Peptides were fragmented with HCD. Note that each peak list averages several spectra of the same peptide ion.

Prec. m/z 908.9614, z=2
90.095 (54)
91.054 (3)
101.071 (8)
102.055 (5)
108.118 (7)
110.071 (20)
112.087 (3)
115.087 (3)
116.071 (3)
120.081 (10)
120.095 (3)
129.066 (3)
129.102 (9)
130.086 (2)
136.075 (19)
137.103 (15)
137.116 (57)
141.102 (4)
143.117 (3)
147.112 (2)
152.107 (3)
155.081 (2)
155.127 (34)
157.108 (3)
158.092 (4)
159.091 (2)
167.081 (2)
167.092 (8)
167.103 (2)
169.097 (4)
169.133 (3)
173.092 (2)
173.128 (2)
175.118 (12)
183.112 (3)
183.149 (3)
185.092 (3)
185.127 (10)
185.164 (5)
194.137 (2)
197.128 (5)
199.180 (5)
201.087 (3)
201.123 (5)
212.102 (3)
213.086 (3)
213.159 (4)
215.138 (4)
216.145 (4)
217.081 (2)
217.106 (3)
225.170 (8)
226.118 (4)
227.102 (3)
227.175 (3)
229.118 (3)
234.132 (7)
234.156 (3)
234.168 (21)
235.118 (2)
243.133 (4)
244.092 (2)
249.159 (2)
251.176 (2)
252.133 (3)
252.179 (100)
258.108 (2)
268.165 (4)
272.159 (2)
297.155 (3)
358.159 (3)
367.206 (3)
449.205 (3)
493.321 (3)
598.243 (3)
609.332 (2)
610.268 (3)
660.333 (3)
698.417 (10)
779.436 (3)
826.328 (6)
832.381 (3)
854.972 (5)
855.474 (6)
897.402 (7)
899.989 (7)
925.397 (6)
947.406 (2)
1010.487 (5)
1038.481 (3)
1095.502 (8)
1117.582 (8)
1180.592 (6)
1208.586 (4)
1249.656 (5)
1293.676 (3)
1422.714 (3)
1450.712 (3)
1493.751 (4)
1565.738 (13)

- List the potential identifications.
  SDDNR(+10)NNVIGLLEDPK(+8)
Estimated confidence: confident

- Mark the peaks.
  m/z 252.18: y_2
m/z 137.12: y_1-H2O
m/z 155.13: y_1
m/z 234.17: y_2-H2O
m/z 1565.74: b_14
m/z 1095.50: b_10
m/z 897.40: a_8
m/z 826.33: b_7
m/z 1180.59: a_11
m/z 925.40: b_8
m/z 102.06: Imm-E
m/z 1010.49: a_9
m/z 1208.59: b_11
m/z 358.16: int(LED)
m/z 1038.48: b_9
m/z 1422.71: a_13
m/z 598.24: b_5
m/z 367.21: y_3
m/z 1450.71: b_13
m/z 779.44: y_7
m/z 609.33: y_5

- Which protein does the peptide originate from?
  Tryptophan--tRNA ligase (trpS, P00954), residues 199 to 214.

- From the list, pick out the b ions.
  b5, b7, b8, b9, b10, b11, b13 and b14.